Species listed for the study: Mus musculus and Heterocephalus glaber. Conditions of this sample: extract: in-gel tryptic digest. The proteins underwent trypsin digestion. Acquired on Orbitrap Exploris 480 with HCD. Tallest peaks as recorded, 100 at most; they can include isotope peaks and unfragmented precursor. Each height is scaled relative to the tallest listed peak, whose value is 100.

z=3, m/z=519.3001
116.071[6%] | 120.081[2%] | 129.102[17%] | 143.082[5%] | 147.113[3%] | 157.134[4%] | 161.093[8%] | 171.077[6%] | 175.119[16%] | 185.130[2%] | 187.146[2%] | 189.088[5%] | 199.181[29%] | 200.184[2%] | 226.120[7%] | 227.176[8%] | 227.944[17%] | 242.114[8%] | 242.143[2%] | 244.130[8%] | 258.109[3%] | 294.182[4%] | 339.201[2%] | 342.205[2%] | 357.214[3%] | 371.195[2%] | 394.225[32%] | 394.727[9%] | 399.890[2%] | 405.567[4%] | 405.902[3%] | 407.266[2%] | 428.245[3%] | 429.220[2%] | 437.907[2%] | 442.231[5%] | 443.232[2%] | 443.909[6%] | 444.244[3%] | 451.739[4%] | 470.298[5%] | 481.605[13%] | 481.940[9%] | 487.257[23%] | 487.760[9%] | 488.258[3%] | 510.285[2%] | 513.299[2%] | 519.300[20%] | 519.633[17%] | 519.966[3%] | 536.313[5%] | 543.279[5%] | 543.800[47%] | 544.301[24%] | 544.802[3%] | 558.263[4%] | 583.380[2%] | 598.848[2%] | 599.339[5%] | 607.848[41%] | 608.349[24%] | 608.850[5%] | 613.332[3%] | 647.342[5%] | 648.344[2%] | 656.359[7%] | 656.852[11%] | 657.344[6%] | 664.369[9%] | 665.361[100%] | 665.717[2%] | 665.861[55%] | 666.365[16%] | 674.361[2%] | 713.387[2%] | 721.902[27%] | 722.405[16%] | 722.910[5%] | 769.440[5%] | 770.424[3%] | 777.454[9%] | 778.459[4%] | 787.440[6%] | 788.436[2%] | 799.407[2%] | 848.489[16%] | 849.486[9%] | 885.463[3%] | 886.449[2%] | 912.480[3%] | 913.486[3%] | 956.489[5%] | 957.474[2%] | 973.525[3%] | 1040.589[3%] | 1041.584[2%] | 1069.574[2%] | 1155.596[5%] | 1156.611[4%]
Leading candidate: LLDKLADLVERDR
Confidence in the match: very strong
Alternatives: n/a
Matched intensity: 74% | Backbone bonds with an ion: 9 of 12 | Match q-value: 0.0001 | Observed mass: 1554.878 Da | Residues the ladder does not order: V9-D12
Peak annotations: 175.119 y1 | 674.361 y5 | 787.440 y6 | 394.225 y6^2 | 451.739 y7^2 | 487.257 y8^2 | 543.800 y9^2 | 607.848 y10^2 | 405.567 y10^3 | 665.361 y11^2 | 443.909 y11^3 | 721.902 y12^2 | 481.605 y12^3 | 227.176 b2 | 342.205 b3 | 470.298 b4 | 583.380 b5 | 769.440 b7 | 429.220 y3-NH3 | 558.263 y4-NH3 | 770.424 y6-NH3 | 956.489 y8-NH3 | 1069.574 y9-NH3 | 598.848 y10-H2O^2 | 599.339 y10-NH3^2 | 656.852 y11-NH3^2 | 713.387 y12-NH3^2 | 199.181 a2 | 513.299 parent-H2O^3 | 519.300 parent^3 | 157.134 internal-LA-CO | 185.130 internal-LA | 244.130 internal-DK | 357.214 internal-LDK | 200.184 a2 iso1 | 394.727 y6^2 iso1 | 405.902 y10^3 iso1 | 444.244 y11^3 iso1 | 481.940 y12^3 iso1 | 487.760 y8^2 iso1 | 488.258 y8^2 iso2 | 519.633 parent^3 iso1 | 519.966 parent^3 iso2 | 544.301 y9^2 iso1 | 544.802 y9^2 iso2 | 608.349 y10^2 iso1 | 608.850 y10^2 iso2 | 665.861 y11^2 iso1 | 666.365 y11^2 iso2 | 722.405 y12^2 iso1 | 722.910 y12^2 iso2 | 788.436 y6 iso1